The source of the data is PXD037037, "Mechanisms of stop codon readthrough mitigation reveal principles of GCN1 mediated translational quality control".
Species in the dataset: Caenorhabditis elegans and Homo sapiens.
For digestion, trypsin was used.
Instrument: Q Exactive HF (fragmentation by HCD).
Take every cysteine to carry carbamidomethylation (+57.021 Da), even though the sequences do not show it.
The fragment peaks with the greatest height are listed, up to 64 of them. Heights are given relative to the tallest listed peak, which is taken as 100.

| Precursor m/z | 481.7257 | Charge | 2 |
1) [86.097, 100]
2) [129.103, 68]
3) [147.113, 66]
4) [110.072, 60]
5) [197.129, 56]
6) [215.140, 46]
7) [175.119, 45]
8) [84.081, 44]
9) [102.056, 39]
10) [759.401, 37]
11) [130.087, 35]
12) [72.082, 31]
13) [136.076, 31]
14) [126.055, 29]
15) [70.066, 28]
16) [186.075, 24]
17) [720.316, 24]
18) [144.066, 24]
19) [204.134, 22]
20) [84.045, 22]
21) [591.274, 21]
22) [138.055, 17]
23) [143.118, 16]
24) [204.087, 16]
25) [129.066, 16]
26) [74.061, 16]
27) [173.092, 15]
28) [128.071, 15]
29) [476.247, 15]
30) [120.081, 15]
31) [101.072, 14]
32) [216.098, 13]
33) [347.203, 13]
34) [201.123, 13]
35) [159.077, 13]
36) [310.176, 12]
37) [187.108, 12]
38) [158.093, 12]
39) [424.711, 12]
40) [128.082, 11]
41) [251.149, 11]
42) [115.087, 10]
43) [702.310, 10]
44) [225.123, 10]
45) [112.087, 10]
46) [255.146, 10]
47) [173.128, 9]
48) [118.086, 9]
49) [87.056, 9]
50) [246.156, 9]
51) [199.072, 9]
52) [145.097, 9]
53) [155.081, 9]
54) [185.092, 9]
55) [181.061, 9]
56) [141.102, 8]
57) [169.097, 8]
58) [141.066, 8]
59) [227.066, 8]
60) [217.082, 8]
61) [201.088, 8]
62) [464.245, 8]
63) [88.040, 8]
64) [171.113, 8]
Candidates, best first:
1. EIEDETAR [99%]
Modifications: none; Monoisotopic mass: 961.4353 Da; Precursor error: +1.7 ppm; Matched intensity: 30%; Bond coverage: 6 of 7; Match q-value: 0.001; From protein: Kinetochore protein ndc-80 (ndc-80, Q17635); Observed mass: 961.437 Da; Order not shown by the fragments: E1-I2
Assigned peaks:
y1+ +R 175.119
y2+ +A 246.156
y3+ +T 347.203
y4+ +E 476.247
y5+ +D 591.274
y6+ +E 720.316
y1-NH3+ 158.093
y6-H2O+ 702.310
b2-H2O+ 225.123
a1+ 102.056
a2+ 215.140
imm. T 74.061
imm. E-H2O 84.045
imm. L/I 86.097
imm. D 88.040
imm. R-NH3 112.087